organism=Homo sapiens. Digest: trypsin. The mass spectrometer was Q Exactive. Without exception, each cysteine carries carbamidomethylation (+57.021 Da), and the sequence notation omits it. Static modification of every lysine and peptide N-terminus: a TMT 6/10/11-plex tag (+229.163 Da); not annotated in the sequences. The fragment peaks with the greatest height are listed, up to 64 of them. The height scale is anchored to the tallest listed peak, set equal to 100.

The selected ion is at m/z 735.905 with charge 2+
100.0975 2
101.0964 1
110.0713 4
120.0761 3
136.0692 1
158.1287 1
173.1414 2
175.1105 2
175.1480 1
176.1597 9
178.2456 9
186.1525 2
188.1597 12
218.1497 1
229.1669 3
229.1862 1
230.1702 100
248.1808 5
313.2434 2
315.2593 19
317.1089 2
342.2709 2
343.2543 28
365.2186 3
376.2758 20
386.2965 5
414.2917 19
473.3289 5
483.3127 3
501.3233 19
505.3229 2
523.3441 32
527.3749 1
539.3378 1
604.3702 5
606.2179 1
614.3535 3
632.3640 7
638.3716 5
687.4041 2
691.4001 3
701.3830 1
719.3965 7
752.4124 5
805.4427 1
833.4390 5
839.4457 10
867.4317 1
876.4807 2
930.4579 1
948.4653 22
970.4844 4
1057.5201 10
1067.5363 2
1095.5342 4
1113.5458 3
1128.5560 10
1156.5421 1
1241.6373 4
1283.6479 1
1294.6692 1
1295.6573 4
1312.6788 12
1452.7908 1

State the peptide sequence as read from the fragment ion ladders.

The uncharged mass of the precursor at m/z 735.905 (2+) is 1469.795 Da.

From the C-terminus, the y series, with water plus one proton (19.018) as its origin:
y1 376.2758: +357.2580 = K(+229.16)
y2 523.3441: +147.0683 = F
y3 638.3716: +115.0275 = D
y4 752.4124: +114.0408 = N
y5 839.4457: +87.0333 = S
y6 970.4844: +131.0387 = M
y7 1057.5201: +87.0357 = S
y8 1128.5560: +71.0359 = A
Step from the final y ion to the whole peptide (MH+): 342.25 = L/I with the terminal +229.16

b ions in order from the N-terminus, measured from a proton (1.007):
b1 343.2543: +342.2470 = L/I with the terminal +229.16
b2 414.2917: +71.0374 = A
b3 501.3233: +87.0316 = S
b4 632.3640: +131.0407 = M
b5 719.3965: +87.0325 = S
b6 833.4390: +114.0425 = N
b7 948.4653: +115.0263 = D
b8 1095.5342: +147.0689 = F
Beyond the last b ion, up to the whole peptide (MH+, less water): 357.26 = K(+229.16)

The peptide that matches is LASMSNDFK, with a calculated mass of 1469.795 Da. Note that the steps do not separate L from I.

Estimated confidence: 0.99
Peak identities:
y1	376.2758
y2	523.3441
y3	638.3716
y4	752.4124
y5	839.4457
y6	970.4844
y7	1057.5201
y8	1128.5560
b1	343.2543
b2	414.2917
b3	501.3233
b4	632.3640
b5	719.3965
b6	833.4390
b7	948.4653
b8	1095.5342
b3-H2O	483.3127
b4-H2O	614.3535
b5-H2O	701.3830
b7-H2O	930.4579
a1	315.2593
a2	386.2965
a3	473.3289
a4	604.3702
a5	691.4001
a6	805.4427
a8	1067.5363
int(SND)	317.1089
intact tag	230.1702